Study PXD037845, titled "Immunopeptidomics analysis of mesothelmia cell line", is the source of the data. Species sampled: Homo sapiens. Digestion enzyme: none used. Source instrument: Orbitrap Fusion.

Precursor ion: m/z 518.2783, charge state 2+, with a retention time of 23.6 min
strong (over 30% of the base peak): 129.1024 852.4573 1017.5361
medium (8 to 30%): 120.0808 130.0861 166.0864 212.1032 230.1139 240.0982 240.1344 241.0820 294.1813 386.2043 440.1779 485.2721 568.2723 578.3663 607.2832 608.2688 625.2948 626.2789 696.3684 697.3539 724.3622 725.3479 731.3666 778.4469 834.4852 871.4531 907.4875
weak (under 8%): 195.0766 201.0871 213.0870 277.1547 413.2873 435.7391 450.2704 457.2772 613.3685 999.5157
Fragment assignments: 166.0864 is y1, 294.1813 is y2, 450.2704 is y4, 578.3663 is y5, 778.4469 is y7, 907.4875 is y8, 435.7391 is b8 2+, 277.1547 is y2-NH3, 240.0982 is b2-H2O, 241.0820 is b2-NH3, 440.1779 is b4-H2O, 568.2723 is b5-H2O, 625.2948 is b6-H2O, 626.2789 is b6-NH3, 724.3622 is b7-H2O, 725.3479 is b7-NH3, 852.4573 is b8-H2O, 230.1139 is a2, 201.0871 is int. EA, 386.2043 is int. AEKG, 413.2873 is int. KGVK, 120.0808 is imm. F
Rank 1: QEAEKGVKF - confident
PTMs: none | Theoretical neutral mass: 1034.5397 Da | Mass error: +2.3 ppm | Matched intensity: 46% | Bond coverage: 6 of 8 | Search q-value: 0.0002 | Protein: Ubiquitin carboxyl-terminal hydrolase 7 (USP7, Q93009) | Protein's organism: Homo sapiens